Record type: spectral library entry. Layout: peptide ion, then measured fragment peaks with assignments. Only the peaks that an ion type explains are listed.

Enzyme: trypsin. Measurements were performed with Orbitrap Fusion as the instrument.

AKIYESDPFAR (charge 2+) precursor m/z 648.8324
120.081,1141 immonium F
136.075,1611 immonium Y
175.119,992 y1
183.112,649 b2-NH3
200.139,5469 b2
295.213,1643 b3-H2O
313.223,2981 b3
473.254,446 y4-NH3
476.286,456 b4
490.278,10000 y4
613.317,1152 y10 2+
692.338,2632 y6
807.388,1479 b7
821.380,3472 y7
984.442,9170 y8
1097.525,6094 y9
Match confidence: near certain